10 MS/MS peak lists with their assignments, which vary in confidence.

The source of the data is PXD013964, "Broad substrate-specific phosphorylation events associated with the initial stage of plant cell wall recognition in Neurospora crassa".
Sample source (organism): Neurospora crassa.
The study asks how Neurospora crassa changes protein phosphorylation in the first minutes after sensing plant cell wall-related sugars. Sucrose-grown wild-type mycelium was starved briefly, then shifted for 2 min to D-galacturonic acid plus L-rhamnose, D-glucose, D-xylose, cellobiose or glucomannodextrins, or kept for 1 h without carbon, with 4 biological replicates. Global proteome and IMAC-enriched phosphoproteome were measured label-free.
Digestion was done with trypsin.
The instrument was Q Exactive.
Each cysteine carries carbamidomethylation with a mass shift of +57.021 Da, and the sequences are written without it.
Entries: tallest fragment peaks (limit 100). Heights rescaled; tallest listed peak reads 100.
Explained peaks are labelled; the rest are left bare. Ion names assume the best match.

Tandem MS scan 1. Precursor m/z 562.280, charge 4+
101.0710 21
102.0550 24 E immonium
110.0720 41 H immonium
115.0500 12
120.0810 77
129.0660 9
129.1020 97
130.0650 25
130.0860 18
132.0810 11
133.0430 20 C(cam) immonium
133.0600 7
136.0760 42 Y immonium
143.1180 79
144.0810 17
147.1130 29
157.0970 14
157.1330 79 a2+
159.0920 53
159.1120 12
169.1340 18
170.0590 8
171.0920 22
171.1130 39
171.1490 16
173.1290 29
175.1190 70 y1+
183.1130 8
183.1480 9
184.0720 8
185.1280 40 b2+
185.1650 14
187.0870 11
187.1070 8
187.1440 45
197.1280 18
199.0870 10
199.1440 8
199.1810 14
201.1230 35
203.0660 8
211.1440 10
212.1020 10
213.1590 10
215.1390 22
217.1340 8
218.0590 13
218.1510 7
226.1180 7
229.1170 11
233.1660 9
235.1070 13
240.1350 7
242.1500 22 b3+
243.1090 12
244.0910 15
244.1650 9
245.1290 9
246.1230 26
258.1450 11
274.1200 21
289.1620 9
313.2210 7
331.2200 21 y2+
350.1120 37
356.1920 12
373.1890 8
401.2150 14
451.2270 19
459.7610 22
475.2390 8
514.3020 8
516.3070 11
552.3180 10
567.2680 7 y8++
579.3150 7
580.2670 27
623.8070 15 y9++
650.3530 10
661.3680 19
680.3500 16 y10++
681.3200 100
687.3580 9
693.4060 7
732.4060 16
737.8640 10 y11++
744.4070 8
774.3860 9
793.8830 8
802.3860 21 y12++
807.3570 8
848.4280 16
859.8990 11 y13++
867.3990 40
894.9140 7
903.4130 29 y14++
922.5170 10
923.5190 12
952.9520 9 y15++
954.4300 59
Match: ALGVVSDEDILNHICYDRR selected as M+1
Reliability: secure, 99%
Not ruled out: -
Molecular formula: C95H153N29O32S; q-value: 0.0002; Species: Neurospora crassa; Precursor neutral mass: 2245.091 Da (M+1 peak)

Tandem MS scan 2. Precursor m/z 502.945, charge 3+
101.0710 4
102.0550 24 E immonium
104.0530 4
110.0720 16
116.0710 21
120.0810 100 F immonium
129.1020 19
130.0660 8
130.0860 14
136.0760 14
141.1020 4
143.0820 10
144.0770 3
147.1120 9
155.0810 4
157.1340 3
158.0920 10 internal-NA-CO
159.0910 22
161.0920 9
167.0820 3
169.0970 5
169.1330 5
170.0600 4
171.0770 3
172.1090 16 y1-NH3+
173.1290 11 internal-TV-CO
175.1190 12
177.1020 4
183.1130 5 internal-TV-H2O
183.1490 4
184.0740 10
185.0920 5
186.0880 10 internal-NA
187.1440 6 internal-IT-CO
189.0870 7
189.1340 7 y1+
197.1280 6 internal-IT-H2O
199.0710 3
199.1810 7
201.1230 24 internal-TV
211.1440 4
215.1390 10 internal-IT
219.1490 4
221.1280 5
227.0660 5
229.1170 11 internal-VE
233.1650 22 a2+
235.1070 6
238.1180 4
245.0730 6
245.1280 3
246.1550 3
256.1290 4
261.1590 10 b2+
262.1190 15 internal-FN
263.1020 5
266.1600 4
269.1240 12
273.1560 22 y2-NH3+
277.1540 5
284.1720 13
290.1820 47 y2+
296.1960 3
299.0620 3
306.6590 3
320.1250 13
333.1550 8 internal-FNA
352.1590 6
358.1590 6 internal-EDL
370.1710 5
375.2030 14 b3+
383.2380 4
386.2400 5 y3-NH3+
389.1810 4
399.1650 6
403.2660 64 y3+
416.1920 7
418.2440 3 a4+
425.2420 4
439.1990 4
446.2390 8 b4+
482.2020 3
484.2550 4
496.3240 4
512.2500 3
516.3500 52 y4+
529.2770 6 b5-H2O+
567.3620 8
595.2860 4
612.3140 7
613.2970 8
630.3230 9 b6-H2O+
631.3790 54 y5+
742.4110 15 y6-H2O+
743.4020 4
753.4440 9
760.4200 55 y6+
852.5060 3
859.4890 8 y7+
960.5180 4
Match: LFNATTVEDLITR(+14.02)
Reliability: favoured, 80%
Not ruled out: -
Precursor neutral mass: 1505.813 Da

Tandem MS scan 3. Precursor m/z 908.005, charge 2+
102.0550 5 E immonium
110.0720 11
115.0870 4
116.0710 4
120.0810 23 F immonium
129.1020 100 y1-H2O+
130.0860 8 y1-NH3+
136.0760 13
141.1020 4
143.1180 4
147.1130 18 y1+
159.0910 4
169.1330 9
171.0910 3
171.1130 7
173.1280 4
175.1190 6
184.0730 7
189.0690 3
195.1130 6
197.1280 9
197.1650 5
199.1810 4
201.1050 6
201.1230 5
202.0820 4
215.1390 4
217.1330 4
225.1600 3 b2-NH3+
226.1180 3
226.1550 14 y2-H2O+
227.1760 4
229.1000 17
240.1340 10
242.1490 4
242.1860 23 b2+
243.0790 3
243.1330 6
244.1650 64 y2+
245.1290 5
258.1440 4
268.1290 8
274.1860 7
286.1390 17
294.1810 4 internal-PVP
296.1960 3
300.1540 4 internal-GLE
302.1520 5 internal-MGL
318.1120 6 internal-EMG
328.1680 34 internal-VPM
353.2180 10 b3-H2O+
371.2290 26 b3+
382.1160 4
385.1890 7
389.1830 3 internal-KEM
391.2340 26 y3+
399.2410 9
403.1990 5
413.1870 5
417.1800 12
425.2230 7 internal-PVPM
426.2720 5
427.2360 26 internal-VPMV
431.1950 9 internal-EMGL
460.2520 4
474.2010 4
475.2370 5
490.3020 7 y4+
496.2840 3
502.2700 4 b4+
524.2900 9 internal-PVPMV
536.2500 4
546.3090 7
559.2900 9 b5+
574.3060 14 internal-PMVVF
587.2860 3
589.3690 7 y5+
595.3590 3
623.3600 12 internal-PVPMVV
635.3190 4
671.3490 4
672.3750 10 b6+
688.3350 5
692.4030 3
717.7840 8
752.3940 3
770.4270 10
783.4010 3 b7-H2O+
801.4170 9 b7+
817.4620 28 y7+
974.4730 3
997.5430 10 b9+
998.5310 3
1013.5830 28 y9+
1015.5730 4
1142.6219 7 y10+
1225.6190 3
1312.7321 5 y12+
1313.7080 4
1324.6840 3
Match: LKEMGLEPVPMVVFPK selected as M+1
Reliability: secure, 99%
Not ruled out: -
Molecular formula: C85H140N18O21S2; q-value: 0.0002; Species: Neurospora crassa; Precursor neutral mass: 1813.995 Da (M+1 peak)

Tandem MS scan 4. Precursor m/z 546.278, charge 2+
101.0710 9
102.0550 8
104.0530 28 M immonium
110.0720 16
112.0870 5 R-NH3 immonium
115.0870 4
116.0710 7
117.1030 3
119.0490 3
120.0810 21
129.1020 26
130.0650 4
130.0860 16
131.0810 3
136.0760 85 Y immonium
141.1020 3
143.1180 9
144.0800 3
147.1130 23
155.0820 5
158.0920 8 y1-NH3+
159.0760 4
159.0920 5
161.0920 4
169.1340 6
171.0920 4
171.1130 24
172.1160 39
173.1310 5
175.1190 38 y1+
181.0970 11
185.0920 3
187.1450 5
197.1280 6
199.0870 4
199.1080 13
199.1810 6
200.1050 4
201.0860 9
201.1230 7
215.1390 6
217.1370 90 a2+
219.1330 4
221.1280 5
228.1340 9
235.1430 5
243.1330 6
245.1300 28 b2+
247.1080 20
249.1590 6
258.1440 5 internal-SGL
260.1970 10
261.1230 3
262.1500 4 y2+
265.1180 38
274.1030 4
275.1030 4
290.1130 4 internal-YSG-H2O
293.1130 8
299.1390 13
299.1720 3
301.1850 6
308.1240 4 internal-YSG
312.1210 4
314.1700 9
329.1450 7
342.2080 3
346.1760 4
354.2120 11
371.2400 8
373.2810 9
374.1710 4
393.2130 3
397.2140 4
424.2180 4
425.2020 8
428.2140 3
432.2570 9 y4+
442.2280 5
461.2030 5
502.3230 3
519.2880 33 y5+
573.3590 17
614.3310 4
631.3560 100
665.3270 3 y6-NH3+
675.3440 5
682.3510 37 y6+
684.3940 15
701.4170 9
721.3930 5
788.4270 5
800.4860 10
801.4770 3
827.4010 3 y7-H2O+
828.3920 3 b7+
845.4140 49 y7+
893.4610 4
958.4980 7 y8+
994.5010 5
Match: MLYYSGLSR selected as M+2
Reliability: secure, 99%
Not ruled out: -
Molecular formula: C49H76N12O14S; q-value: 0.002; Species: Neurospora crassa; Precursor neutral mass: 1090.541 Da (M+2 peak)

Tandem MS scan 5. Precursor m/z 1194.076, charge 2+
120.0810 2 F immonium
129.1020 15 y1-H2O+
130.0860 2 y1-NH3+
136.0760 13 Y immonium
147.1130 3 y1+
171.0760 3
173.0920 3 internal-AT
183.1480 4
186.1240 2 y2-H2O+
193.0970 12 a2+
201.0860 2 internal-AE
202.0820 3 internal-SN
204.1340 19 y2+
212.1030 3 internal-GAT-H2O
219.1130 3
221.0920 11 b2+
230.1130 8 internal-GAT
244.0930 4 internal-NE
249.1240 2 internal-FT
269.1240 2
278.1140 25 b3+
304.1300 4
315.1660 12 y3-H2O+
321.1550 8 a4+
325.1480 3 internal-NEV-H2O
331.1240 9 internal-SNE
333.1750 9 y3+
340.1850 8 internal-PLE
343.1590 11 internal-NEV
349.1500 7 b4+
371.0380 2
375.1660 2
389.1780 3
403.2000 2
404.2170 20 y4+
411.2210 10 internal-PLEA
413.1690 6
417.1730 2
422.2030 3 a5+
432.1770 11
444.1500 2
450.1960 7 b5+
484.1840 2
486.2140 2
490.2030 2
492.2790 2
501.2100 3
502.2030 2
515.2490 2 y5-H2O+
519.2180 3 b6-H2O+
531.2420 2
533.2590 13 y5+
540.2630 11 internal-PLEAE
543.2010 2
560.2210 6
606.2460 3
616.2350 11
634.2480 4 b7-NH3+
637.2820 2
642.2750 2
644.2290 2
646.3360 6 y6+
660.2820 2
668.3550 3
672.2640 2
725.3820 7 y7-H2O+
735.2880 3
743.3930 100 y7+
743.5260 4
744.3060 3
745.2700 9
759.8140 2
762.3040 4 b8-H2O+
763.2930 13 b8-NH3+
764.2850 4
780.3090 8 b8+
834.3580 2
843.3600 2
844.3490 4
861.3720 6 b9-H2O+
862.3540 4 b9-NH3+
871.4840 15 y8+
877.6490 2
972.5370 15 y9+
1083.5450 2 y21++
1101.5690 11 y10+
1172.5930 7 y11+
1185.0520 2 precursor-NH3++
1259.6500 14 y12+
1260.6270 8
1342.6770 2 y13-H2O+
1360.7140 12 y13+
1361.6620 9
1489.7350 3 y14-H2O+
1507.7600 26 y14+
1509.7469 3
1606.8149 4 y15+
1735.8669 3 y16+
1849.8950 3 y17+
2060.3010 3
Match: GYGATSNEVFTSAETKPLEAEGK selected as M+1
Reliability: secure, 99%
Not ruled out: -
Molecular formula: C103H160N26O39; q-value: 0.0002; Species: Neurospora crassa; Precursor neutral mass: 2386.137 Da (M+1 peak)

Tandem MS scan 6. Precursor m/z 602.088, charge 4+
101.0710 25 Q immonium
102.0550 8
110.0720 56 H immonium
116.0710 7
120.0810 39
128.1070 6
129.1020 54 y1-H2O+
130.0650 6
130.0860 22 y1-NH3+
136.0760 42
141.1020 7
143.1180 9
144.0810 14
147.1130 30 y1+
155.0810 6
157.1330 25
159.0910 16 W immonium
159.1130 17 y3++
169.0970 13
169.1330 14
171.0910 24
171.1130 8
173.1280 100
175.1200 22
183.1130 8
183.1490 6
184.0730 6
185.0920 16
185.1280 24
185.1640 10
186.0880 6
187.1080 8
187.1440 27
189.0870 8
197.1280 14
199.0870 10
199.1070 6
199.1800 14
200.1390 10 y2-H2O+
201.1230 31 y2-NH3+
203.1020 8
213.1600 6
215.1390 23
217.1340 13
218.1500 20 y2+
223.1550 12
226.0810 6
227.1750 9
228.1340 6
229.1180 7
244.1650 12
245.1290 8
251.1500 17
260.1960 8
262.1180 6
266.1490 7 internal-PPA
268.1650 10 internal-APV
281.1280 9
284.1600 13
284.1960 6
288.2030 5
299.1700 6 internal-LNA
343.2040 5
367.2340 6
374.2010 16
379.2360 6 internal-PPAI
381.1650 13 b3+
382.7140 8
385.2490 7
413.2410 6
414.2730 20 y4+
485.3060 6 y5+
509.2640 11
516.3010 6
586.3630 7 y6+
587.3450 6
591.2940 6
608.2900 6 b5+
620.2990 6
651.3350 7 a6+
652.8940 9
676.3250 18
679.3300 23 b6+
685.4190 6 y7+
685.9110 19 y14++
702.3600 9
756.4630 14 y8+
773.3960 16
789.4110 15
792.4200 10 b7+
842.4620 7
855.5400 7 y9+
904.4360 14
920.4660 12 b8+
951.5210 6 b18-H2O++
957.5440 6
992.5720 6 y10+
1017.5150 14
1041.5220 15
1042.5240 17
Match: GWHLNALQNPPAIHVAVTAPVAK selected as M+1
Reliability: probable, 95%
Not ruled out: -
Molecular formula: C111H174N32O28; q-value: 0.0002; Species: Neurospora crassa; Precursor neutral mass: 2404.323 Da (M+1 peak)

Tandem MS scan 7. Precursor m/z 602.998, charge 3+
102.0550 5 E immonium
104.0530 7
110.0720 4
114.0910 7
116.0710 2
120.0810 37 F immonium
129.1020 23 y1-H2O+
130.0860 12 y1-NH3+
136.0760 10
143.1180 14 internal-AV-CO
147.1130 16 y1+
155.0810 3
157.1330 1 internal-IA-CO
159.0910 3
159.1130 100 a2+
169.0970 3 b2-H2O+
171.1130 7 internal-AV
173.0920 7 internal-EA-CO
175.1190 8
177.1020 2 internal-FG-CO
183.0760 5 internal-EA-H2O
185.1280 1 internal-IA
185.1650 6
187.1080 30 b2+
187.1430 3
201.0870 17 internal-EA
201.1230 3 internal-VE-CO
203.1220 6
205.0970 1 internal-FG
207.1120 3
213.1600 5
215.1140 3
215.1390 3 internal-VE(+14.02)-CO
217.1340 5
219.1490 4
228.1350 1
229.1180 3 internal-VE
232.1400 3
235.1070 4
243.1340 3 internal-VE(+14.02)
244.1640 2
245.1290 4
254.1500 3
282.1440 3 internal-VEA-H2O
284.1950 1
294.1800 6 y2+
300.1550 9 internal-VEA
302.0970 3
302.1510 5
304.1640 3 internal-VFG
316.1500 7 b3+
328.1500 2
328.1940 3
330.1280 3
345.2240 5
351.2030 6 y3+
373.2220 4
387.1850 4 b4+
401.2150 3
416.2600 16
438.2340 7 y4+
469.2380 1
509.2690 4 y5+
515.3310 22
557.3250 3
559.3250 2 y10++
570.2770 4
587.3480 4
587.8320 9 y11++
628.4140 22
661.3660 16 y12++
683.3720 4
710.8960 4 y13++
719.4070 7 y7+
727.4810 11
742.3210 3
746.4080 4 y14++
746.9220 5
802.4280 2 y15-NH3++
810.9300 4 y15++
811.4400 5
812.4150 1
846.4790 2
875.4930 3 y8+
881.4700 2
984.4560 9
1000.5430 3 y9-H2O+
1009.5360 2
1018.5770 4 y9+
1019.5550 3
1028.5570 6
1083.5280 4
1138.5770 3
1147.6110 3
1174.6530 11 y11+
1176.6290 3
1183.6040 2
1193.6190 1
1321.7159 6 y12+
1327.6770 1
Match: SVEAVFGVE(+14.02)RPIASGFK
Reliability: favoured, 65%
Not ruled out: SVEAVFGVER(+14.02)PIASGFK, outside chance, 25%
Species: Neurospora crassa; Precursor neutral mass: 1805.972 Da

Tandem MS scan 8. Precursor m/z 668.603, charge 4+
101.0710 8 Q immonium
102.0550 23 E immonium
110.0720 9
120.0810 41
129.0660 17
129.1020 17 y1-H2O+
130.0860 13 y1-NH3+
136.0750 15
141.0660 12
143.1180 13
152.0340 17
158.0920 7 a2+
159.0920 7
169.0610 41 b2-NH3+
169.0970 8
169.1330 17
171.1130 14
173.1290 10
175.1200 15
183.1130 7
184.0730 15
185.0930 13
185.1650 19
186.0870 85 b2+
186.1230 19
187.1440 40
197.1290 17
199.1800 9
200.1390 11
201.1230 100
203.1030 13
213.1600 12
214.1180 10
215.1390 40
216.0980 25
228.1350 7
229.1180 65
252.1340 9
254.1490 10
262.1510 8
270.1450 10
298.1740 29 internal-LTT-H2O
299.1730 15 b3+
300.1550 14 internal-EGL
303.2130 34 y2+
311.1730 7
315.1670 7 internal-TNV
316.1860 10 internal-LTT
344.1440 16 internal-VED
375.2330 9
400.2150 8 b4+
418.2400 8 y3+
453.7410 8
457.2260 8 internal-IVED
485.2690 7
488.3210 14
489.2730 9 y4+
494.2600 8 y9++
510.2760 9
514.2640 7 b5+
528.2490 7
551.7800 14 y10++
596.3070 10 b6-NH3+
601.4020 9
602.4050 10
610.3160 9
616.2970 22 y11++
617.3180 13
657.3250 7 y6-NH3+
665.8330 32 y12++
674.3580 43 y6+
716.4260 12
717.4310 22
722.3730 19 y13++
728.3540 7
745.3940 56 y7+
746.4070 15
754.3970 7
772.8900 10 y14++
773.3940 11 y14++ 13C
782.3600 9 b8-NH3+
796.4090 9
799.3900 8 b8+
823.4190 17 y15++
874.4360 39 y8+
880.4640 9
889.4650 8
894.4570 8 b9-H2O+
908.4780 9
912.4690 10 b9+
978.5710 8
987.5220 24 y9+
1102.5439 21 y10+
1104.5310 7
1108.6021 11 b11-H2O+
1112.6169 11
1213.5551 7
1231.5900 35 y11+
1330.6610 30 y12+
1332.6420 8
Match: GQLTNVEGLLTTIVEDLEAGQADRK selected as M+1
Reliability: secure, 99%
Not ruled out: -
Molecular formula: C113H192N32O42; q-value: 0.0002; Species: Neurospora crassa; Precursor neutral mass: 2670.383 Da (M+1 peak)

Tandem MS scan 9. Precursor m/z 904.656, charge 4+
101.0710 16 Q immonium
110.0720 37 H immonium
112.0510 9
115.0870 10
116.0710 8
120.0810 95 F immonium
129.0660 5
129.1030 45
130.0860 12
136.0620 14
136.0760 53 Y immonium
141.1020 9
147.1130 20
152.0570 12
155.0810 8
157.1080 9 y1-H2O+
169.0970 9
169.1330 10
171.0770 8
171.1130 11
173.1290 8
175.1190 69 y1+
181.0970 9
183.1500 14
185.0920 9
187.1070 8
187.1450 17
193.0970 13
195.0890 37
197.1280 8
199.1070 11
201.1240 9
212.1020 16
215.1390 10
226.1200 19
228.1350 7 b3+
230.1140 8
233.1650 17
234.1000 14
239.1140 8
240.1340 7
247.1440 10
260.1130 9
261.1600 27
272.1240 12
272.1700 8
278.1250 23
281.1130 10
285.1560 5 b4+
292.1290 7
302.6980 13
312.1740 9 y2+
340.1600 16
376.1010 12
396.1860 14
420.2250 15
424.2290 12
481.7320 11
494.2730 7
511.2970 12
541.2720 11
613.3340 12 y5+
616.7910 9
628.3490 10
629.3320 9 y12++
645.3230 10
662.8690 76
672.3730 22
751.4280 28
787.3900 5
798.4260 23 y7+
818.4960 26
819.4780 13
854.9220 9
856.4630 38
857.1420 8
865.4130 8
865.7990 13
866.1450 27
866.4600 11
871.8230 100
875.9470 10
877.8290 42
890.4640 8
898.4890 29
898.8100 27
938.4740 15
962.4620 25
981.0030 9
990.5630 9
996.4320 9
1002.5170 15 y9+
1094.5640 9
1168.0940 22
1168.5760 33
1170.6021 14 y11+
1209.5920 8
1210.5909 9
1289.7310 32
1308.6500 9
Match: GGLGYQPNQYGM(+15.99)SPQAPHGY(+79.97)ASSPAGFGQSTLHR selected as M+1
Reliability: outside chance, 15%
Not ruled out: GGLGYQPNQYGM(+15.99)S(+79.97)PQAPHGYASSPAGFGQSTLHR selected as M+1, outside chance, 10%; GGLGYQPNQY(+79.97)GM(+15.99)SPQAPHGYASSPAGFGQSTLHR selected as M+1, outside chance, 10%; GGLGY(+79.97)QPNQYGM(+15.99)SPQAPHGYASSPAGFGQSTLHR selected as M+1, outside chance, 5%
Precursor neutral mass: 3614.595 Da (M+1 peak)

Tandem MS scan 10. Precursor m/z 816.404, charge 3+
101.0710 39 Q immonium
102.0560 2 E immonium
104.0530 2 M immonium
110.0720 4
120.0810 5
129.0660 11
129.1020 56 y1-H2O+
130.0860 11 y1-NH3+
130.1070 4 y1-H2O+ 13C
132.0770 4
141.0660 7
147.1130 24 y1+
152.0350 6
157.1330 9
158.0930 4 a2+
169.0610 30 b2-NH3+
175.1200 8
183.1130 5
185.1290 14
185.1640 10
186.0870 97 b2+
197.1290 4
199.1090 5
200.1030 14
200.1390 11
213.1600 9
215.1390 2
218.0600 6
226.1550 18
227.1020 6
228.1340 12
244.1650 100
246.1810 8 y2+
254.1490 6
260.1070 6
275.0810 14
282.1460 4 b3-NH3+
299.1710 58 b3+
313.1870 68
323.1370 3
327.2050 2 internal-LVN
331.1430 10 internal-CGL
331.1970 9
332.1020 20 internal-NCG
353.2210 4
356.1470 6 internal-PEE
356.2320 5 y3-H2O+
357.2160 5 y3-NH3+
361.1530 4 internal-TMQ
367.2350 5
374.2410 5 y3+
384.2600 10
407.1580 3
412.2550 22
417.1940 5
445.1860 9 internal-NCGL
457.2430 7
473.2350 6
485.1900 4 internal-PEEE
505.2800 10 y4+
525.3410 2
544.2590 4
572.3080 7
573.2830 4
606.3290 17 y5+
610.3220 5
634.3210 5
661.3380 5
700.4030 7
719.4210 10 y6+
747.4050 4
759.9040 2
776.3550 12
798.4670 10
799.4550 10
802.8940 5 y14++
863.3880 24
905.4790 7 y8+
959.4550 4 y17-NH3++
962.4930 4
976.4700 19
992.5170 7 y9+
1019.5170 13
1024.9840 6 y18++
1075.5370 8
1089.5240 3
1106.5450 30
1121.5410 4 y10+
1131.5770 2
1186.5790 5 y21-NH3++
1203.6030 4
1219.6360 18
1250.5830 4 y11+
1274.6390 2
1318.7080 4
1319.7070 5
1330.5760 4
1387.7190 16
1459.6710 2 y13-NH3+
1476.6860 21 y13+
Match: GQLVNCGLKPEEESGELTMQVK selected as M+1
Reliability: secure, 99%
Not ruled out: -
Molecular formula: C102H172N28O37S2; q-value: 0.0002; Species: Neurospora crassa; Precursor neutral mass: 2446.190 Da (M+1 peak)